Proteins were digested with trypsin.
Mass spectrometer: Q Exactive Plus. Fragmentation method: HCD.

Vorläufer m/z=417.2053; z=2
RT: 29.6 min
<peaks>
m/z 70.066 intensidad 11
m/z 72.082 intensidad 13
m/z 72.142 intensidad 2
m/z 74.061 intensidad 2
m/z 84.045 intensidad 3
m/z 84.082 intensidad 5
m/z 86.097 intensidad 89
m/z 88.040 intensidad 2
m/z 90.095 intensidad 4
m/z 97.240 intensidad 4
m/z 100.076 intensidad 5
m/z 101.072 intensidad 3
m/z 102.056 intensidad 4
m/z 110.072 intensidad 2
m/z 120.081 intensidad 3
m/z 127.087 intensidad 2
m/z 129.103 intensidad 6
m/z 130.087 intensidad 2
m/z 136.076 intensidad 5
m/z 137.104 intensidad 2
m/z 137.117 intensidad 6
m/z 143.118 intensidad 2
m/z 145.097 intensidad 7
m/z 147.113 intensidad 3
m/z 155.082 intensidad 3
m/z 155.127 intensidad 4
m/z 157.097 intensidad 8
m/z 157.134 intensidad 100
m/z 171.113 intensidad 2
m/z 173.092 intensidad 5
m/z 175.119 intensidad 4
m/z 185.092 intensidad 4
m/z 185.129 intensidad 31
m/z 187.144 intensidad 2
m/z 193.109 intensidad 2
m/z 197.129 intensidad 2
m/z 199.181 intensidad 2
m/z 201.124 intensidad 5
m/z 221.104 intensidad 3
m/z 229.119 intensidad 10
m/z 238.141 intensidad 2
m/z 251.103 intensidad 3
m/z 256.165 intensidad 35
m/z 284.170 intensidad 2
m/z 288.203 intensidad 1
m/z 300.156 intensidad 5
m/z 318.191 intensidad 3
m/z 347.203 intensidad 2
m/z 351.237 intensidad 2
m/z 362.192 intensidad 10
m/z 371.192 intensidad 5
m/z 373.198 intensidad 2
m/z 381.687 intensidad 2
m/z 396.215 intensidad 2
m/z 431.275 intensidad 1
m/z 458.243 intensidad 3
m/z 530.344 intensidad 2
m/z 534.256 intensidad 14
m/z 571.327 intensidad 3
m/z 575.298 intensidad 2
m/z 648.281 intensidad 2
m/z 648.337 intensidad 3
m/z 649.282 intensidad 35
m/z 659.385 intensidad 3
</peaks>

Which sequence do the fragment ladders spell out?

Converting the precursor at m/z 417.2053 (2+) to neutral mass gives 832.396 Da.

y series (read from the C-terminus; start 19.018, water plus a proton):
y? 256.165: +237.147 = a stretch that the mass alone does not identify
y? 371.192: +115.027 = D
y? 534.256: +163.064 = Y
MH+ exceeds the last y ion by 299.15, corresponding to possibly L/I + W

b ions in order from the N-terminus, measured from a proton (1.007):
b2 185.129: +184.122 = possibly A + L/I
b3 300.156: +115.027 = D
b? 649.282: +349.126 = possibly W + Y
From the last b ion to the whole peptide (MH+ - H2O): 166.11 = R(+10.01)

Across the two ladders, b 649.282 to the complement of y 256.165: 71.04 = A

Result: [gap 184.122]DYDAR[Label:13C(6)15N(4)], incomplete where a mass is shown.

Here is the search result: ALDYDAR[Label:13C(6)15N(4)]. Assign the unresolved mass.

184.122 = AL (calculated 184.121)
Peptide mass: 832.395 Da (calculated).

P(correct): 99%
Peak assignments: 86.10: imm(L/I) | 88.04: imm(D) | 136.08: imm(Y) | 157.13: a2 | 185.13: b2 | 201.12: internal-LD-CO | 229.12: internal-LD | 256.17: y2 | 300.16: b3 | 371.19: y3 | 381.69: y6++ | 534.26: y4 | 649.28: b6